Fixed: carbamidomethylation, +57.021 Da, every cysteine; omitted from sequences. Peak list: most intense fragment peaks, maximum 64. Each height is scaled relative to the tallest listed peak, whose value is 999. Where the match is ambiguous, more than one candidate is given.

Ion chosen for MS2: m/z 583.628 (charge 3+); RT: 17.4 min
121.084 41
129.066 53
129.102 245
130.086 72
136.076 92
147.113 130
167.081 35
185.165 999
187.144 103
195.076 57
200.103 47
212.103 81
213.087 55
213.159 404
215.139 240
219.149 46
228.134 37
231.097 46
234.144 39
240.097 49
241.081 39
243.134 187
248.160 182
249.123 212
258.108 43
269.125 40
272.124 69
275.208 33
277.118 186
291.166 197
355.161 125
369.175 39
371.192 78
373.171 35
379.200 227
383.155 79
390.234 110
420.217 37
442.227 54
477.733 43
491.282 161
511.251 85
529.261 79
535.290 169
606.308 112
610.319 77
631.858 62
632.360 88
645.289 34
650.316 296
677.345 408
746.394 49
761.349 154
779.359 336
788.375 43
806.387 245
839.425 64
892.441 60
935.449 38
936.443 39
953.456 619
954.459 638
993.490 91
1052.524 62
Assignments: 147.113 = y1+, 248.160 = y2+, 379.200 = y3+, 535.290 = y5+, 650.316 = y6+, 779.359 = y7+, 892.441 = y8+, 993.490 = y9+, 243.134 = b2+, 371.192 = b3+, 442.227 = b4+, 529.261 = b5+, 129.102 = y1-H2O+, 130.086 = y1-NH3+, 761.349 = y7-H2O+, 511.251 = b5-H2O+, 610.319 = b6-H2O+, 839.425 = b8-H2O+, 215.139 = a2+, 272.124 = internal N[Deamidated]GV
Proposed peptides:
#1 LEQASVQTIEN[Deamidated]GVMTK, 99%
Calculated mass: 1747.8662 Da
Share of listed intensity explained: 33%
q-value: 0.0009
Protein: Isocitrate dehydrogenase [NADP] (Cthe_0285, A3DC45)
Order taken from the database: L1-E2, V6-Q7, G12-V13

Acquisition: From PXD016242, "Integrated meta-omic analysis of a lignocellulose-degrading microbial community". Sample conditions: organism: SEM1b microbial consortium (Ruminiclostridium thermocellum, Coprothermobacter proteolyticus, Methanothermobacter thermautotrophicus and others); material: cells from culture; medium: spruce cellulose medium; time: 18 h. The digestion used trypsin. The peptide ions were fragmented by HCD; the mass spectrometer was Q Exactive.